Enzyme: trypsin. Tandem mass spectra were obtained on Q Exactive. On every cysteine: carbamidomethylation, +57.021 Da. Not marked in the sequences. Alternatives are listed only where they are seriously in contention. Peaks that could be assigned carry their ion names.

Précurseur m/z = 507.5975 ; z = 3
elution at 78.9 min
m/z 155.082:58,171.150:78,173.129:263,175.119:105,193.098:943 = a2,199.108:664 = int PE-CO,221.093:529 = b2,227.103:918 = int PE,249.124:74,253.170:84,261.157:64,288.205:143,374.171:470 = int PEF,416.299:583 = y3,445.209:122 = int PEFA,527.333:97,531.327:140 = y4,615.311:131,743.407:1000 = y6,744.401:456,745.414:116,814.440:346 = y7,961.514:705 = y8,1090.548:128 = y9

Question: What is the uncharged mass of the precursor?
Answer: From (m/z − 1.00728) × 3 we get 1519.771 Da.

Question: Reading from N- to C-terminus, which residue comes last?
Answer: That is lysine (K).

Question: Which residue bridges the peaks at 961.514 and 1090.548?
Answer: The observed gap, 129.034, agrees with the residue mass of glutamate (E), 129.043.

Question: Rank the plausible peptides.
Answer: GYIPEFAPDDLRK
How sure: 0.99

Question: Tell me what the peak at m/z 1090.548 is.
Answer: The ion y9 accounts for m/z 1090.548: the last 9 residues (EFAPDDLRK), charge 1+.

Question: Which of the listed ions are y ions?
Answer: y3, y4, y6, y7, y8 and y9.

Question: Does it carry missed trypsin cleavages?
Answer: After R12; 1 in total.